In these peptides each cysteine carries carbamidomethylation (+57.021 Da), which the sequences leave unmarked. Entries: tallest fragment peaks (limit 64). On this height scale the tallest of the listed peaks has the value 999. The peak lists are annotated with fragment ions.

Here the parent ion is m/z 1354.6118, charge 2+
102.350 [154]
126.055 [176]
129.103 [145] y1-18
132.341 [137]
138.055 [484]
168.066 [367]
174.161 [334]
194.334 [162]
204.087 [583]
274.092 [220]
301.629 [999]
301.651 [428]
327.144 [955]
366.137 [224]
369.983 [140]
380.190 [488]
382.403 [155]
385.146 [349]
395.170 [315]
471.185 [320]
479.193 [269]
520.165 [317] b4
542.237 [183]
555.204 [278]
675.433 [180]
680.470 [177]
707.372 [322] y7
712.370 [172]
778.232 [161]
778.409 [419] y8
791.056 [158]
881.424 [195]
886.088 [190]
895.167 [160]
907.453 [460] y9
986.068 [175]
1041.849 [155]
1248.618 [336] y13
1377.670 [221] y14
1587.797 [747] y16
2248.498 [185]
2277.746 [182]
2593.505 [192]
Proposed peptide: NMNCIEMGGNPLENGGIEAGAFDGLK
Confidence: 90%
Alternative assignments: none in contention
Modified residues: only the fixed ones; Chemical formula: C112H178N32O40S3; Matched intensity: 23%; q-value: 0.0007; Source protein: Biglycan (bgn, Q9IB75); Protein positions: 184-209; Protein's organism: Xenopus laevis; Measured neutral mass: 2707.209 Da; Stretches of unproven order: N1-C4, I5-N10, P11-L12, N14-I17, G20-K26

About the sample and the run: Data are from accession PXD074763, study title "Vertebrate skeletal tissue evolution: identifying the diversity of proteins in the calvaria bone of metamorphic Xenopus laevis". Sample: Xenopus laevis. The sample: material: calvaria bone (frontoparietal); time: stage NF60 (metamorphic tadpole). Digestion of the proteins employed trypsin. MS instrument: Q Exactive HF-X. The peak lists were processed by MaxQuant, which moves fragments of known charge to their 1+ m/z.